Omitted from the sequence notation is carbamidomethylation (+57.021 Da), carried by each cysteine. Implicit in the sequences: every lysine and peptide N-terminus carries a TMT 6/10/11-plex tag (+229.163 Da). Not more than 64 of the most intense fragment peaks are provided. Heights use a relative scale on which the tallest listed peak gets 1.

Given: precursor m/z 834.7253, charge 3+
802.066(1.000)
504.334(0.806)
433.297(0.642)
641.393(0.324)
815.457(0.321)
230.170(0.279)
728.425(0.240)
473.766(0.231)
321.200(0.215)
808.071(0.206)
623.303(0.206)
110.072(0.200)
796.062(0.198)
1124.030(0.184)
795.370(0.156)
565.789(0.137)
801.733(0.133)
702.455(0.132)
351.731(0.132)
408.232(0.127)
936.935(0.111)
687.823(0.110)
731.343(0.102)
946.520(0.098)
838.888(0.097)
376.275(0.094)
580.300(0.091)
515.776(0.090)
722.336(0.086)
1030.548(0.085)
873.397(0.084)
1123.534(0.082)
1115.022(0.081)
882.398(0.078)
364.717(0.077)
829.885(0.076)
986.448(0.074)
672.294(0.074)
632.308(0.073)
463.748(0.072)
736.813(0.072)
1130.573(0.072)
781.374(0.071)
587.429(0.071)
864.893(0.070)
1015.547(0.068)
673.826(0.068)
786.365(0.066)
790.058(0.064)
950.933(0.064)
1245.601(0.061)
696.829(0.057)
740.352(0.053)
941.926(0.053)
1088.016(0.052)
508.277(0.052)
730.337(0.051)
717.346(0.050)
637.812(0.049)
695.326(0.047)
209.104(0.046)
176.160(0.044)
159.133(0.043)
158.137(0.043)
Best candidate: KDEDS(ph)DDESQSSHAGK 0.99
PTMs: phosphorylation on S5; Molecular formula: C90[13C]12H164N24[15N]3O43P; Calculated monoisotopic mass: 2501.1528 Da; Precursor error: +0.5 ppm; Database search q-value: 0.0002; Neutral mass: 2501.154 Da; Order not fixed by the main ion series: E3-D4, S9-Q10
Peak assignments:
- 110.072: imm. H
- 209.104: internal-HA
- 230.170: cleaved tag
- 321.200: y4++
- 351.731: b2++
- 364.717: y5++
- 376.275: y1
- 408.232: y6++
- 433.297: y2
- 463.748: y7-NH3++
- 473.766: b4++
- 504.334: y3
- 508.277: b5-H3PO4++
- 515.776: y8++
- 565.789: b6-H3PO4++
- 580.300: y9++
- 587.429: b1
- 623.303: b7-H3PO4++
- 637.812: y10++
- 641.393: y4
- 672.294: b7++
- 687.823: b8-H3PO4++
- 695.326: y11++
- 702.455: b2
- 728.425: y5
- 731.343: b9-H3PO4++
- 736.813: b8++
- 795.370: b10-H3PO4++
- 802.066: precursor-H3PO4+++
- 815.457: y6
- 838.888: b11-H3PO4++
- 882.398: b12-H3PO4++
- 946.520: b4
- 950.933: b13-H3PO4++
- 986.448: b14-H3PO4++
- 1015.547: b5-H3PO4
- 1030.548: y8
- 1130.573: b6-H3PO4
- 1245.601: b7-H3PO4

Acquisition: Organism of origin: Rattus norvegicus. Experimental condition: strain: INS-1E; material: cell lysate; medium: Krebs-Ringer bicarbonate HEPES buffer; extract: TiO2 phosphopeptide-enriched; multiplexed conditions: high glucose 16.7 mM and low glucose 2.5 mM at 5, 30 and 60 min. Proteolysis was carried out with trypsin. Instrument of acquisition: LTQ Orbitrap Elite.